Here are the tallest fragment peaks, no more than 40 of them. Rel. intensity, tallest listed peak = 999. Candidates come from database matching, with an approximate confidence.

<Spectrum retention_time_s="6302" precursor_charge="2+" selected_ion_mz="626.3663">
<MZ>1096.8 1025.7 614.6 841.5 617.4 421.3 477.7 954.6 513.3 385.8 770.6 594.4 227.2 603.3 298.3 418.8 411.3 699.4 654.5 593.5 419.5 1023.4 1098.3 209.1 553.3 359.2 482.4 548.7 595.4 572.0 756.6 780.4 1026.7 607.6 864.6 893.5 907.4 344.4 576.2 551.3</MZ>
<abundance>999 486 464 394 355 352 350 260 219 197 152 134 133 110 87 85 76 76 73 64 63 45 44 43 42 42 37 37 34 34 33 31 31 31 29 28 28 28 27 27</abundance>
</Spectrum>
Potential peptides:
1. [+229.1629]-EIGGLAALAAH - 99%
Chemical formula: C53[13C]4H95N14[15N]O16
Theoretical neutral mass: 1250.7186 Da
Mass error: -0.4 ppm
Cleavages seen: 8 of 10
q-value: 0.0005
From protein: HECT E3 ubiquitin ligase (PAPYR_11101, A0ABQ8U8Q8)
Taxon: Paratrimastix pyriformis
Observed mass: 1250.718 Da
Residues the ladder does not order: G3-L5
Ion assignments: b10 (1096.8) | b9 (1025.7) | b7 (841.5) | parent-H2O^2 (617.4) | b8 (954.6) | b6 (770.6) | y2 (227.2) | y3 (298.3) | y4 (411.3) | b5 (699.4) | y2-H2O (209.1) | y6 (553.3) | b1 (359.2) | y5 (482.4) | y9 (780.4) | b9 isotope (1026.7) | y10 (893.5)

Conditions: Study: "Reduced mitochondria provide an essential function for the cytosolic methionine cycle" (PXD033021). The sample is from Paratrimastix pyriformis. Conditions of this sample: material: cells; tmt channels: differential centrifugation subcellular fractions (LOPIT). Digestion was done with trypsin. Instrument and fragmentation method: Orbitrap Fusion, CID. Fragment tolerance: 0.5 m/z.